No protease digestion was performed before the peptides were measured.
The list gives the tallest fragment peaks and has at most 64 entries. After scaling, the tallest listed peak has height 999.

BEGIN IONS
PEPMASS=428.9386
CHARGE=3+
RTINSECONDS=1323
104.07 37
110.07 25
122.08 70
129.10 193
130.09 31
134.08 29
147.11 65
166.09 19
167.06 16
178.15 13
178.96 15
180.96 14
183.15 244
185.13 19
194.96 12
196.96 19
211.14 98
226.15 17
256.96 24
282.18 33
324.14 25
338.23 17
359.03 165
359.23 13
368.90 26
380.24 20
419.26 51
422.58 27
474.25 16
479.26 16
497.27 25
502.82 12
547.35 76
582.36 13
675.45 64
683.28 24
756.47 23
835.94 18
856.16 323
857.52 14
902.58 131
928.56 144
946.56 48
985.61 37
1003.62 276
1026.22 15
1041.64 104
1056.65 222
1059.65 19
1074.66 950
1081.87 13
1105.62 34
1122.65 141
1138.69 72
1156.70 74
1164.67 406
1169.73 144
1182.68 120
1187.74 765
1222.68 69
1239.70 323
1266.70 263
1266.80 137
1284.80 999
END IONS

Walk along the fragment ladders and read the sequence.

A neutral mass of 1283.794 Da follows from the precursor at m/z 428.9386 with charge 3+.

For the y series, read from the C-terminus and start from water plus a proton (19.018):
y1 147.11: +128.09 = K
y? 419.26: +272.15 = a stretch of undetermined residues
y? 547.35: +128.09 = K
y? 675.45: +128.10 = K
y? 902.58: +227.13 = a gap (could be A + R, or L/I + N, or Q + V, in either order)
y? 1003.62: +101.04 = T
y? 1074.66: +71.04 = A
y? 1187.74: +113.08 = L/I
Step from the final y ion to the whole peptide (MH+): 97.06 = P

b-ion series, N-terminus onward, starting at 1.007 (a proton):
b2 211.14: +210.13 = a gap (could be L/I + P, in either order)
b3 282.18: +71.04 = A
b? 497.27: +215.09 = a gap (could be N + T, or Q + S, in either order)
b? 1138.69: +641.42 = a stretch of undetermined residues
MH+ - H2O - last b ion: 128.10 = K

From b 497.27, y 902.58 and the neutral mass: 114.04 = a gap consistent with N, or G + G
From b 497.27, y 675.45 and the neutral mass: 113.09 = L/I

From these steps alone: PLAT[114.04 Da]LKK[272.15 Da]K. Mass does not tell L from I, so L stands for either.

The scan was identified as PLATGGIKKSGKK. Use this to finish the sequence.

The gap of 114.04 is GG, calculated 114.043.
The gap of 272.15 is SGK, calculated 272.148.
Calculated mass 1283.793 Da; observed 1283.794 Da.

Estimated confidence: 0.99
Peak identities: y1-H2O = 129.10, y1-NH3 = 130.09, y1 = 147.11, a2 = 183.15, internal LA = 185.13, b2 = 211.14, b3 = 282.18, y6 2+ = 338.23, y4 = 419.26, b6-H2O = 479.26, b6 = 497.27, y5 = 547.35, y6 = 675.45, y9 = 902.58, y10-H2O = 985.61, y10 = 1003.62, y11-H2O = 1056.65, y11 = 1074.66, b12 = 1138.69, y12-H2O = 1169.73, y12 = 1187.74, prec = 1284.80